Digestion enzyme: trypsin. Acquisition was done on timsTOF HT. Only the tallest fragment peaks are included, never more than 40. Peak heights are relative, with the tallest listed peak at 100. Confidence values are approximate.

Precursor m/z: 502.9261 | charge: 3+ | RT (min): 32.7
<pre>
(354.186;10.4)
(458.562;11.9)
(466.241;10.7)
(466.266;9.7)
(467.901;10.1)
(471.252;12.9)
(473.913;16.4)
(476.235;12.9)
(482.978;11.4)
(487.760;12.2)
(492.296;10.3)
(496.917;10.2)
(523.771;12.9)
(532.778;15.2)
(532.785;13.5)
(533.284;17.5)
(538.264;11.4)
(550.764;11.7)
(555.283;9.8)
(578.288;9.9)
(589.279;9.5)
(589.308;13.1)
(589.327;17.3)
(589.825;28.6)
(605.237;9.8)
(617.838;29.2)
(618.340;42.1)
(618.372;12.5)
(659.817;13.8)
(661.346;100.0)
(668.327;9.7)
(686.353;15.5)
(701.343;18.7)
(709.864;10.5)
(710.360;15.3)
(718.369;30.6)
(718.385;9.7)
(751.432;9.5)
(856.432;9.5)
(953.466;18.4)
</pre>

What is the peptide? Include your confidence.
* ANSGIIHQGYFTAK (99%)

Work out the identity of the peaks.
mz,ion
661.35,y12(2+)
618.34,y11(2+) 13C
718.37,y13(2+)
617.84,y11(2+)
533.28,y9(2+) 13C
589.33,y10(2+)
686.35,y6
710.36,y13-17(2+) 13C
532.78,y9(2+)
476.24,y8(2+)
523.77,y9-18(2+)
709.86,y13-17(2+)
492.30,internal IIHQ
496.92,parent-18(3+)
668.33,y6-18
466.27,y4

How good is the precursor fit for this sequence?
The calculated m/z is 502.9282, so the error is -4.1 ppm.

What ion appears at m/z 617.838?
m/z 617.838 represents y11(2+), namely the last 11 residues (GIIHQGYFTAK), charge 2+.